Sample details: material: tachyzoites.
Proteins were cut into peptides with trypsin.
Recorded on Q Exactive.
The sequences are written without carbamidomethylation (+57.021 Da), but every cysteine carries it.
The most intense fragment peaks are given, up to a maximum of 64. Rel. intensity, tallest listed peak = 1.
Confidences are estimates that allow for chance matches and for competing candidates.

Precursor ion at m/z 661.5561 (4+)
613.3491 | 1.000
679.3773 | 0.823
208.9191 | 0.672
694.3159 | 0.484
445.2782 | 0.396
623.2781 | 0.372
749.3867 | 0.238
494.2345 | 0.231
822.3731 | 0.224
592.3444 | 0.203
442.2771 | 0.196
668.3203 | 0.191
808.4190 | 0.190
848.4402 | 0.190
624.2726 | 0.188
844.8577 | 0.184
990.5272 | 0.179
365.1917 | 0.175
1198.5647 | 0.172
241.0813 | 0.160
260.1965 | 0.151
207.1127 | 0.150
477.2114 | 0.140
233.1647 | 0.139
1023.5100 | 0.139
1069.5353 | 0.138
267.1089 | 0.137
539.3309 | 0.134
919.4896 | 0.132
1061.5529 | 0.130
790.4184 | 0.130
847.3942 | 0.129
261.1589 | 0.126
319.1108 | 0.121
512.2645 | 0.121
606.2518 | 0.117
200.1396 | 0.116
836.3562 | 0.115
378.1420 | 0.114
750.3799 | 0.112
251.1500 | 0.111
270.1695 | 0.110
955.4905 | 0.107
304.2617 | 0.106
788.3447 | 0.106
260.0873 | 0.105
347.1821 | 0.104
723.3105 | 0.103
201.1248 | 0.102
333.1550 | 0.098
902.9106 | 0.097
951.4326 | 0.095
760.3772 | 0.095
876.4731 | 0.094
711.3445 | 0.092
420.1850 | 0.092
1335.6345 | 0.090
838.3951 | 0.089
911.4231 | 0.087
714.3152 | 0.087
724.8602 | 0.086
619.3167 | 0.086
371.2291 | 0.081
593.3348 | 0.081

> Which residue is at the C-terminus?
Lysine, symbol K.

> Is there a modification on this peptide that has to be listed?
The answer is no.

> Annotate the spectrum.
200.1396 -> a2 | 251.1500 -> LH internal | 260.1965 -> y2 | 267.1089 -> HE internal | 333.1550 -> FGQ internal | 347.1821 -> b3-18 | 365.1917 -> b3 | 371.2291 -> y3-17 | 420.1850 -> SFGQ internal | 445.2782 -> y4 | 477.2114 -> b4-17 | 494.2345 -> b4 | 592.3444 -> y5 | 606.2518 -> b5-17 | 623.2781 -> b5 | 668.3203 -> y11^2 | 679.3773 -> y6 | 694.3159 -> b6 | 714.3152 -> b12-18^2 | 723.3105 -> b12^2 | 724.8602 -> y12^2 | 790.4184 -> y7-18 | 808.4190 -> y7 | 822.3731 -> b7 | 836.3562 -> b14-17^2 | 844.8577 -> b14^2 | 902.9106 -> y15-17^2 | 911.4231 -> y15^2 | 955.4905 -> y8 | 1069.5353 -> y9 | 1198.5647 -> y10 | 1335.6345 -> y11

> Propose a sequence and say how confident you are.
NLHEEAQEEDIHENFESFGQIK
Probability: 0.99
Alternative assignments: none found

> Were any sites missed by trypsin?
No missed cleavages.

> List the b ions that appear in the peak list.
b3, b4, b5, b6, b7, b12 and b14.